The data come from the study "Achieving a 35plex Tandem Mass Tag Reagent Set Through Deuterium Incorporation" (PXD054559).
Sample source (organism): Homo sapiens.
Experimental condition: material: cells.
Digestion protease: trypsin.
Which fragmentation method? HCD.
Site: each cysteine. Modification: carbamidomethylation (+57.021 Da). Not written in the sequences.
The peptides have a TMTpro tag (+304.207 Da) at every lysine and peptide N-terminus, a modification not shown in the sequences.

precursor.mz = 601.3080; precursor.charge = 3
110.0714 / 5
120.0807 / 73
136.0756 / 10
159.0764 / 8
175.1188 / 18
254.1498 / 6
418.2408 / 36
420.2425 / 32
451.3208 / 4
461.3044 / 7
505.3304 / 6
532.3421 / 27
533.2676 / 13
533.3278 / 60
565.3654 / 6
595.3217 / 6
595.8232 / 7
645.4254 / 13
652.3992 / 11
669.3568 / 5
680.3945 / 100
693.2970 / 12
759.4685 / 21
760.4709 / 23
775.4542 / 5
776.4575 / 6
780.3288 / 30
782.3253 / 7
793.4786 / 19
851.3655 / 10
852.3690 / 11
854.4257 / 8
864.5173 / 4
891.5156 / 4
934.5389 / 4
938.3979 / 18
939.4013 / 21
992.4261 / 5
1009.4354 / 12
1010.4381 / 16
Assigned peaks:
m/z 680.3945: b3
m/z 120.0807: immonium F
m/z 533.3278: b2
m/z 418.2408: y4
m/z 420.2425: b1
m/z 780.3288: y7
m/z 939.4013: y9+i
m/z 793.4786: b4
m/z 175.1188: y1
m/z 938.3979: y9
m/z 533.2676: y5
m/z 1009.4354: y10
m/z 693.2970: y6
m/z 652.3992: a3
m/z 852.3690: y8+i
m/z 851.3655: y8
m/z 159.0764: int. AS
m/z 505.3304: a2
m/z 864.5173: b5
Proposed peptide: DIFLASASCDGSVR 99%
Modified residues: only the fixed ones; Molecular formula: C70[13C]7H125N19[15N]2O26S; Calculated mass: 1800.9001 Da; Precursor mass error: +1.2 ppm; Bond coverage: 11 of 13; From protein: WD repeat and HMG-box DNA-binding protein 1 (WDHD1, O75717); Species: Homo sapiens; Observed mass: 1800.902 Da; Order not shown by the fragments: G11-V13